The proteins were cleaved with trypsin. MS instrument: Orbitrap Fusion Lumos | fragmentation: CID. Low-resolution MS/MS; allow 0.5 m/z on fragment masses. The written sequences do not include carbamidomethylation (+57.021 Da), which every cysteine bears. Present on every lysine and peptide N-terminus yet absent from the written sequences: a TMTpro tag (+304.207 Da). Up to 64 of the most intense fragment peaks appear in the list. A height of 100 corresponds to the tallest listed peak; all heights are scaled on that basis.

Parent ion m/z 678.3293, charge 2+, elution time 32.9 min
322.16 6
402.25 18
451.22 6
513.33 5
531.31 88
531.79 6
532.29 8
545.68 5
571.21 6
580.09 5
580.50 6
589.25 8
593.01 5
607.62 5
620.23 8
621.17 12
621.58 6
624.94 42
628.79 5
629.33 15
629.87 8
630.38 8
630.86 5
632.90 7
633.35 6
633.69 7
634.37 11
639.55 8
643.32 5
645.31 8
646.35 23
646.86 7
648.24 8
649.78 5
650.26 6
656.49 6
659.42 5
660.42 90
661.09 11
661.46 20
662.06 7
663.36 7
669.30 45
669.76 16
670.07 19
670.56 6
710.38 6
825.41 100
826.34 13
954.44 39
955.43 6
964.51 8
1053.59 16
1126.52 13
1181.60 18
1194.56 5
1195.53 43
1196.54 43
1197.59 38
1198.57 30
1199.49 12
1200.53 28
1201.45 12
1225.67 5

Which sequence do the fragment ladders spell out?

For precursor m/z 678.3293 and charge 2+: neutral mass 1354.644 Da.

y ladder (C-terminus first), start = water + proton (19.018):
y ion 402.25: +383.23 = an unresolved gap
y ion 531.31: +129.06 = E
y ion 646.35: +115.04 = D
y ion 964.51: +318.16 = an unresolved gap
Spacing between the final y ion and MH+: 391.14 = S with the terminal +304.21

b ladder as read from the N-terminus, with a proton (1.007) as the base:
b ion 710.38: +709.37 = an unresolved gap
b ion 825.41: +115.03 = D
b ion 954.44: +129.03 = E
b ion 1053.59: +99.15 = V
b ion 1181.60: +128.01 = Q
MH+ minus water minus the last b ion: 156.04 = R

The steps fix S(318.16 Da)DEVQR, where a mass stands for residues that they leave open.

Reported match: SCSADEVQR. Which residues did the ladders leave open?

C[Carbamidomethyl]SA weighs 318.100, for the gap of 318.16.
Peptide mass: 1354.647 Da (calculated).

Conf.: 0.99
Peak labels: 402.25 (y3) | 531.31 (y4) | 646.35 (y5) | 964.51 (y8) | 710.38 (b4) | 825.41 (b5) | 954.44 (b6) | 1053.59 (b7) | 1181.60 (b8) | 513.33 (y4-H2O) | 629.33 (y5-NH3) | 669.30 (precursor-H2O(2+)) | 826.34 (b5 M+1) | 955.43 (b6 M+1)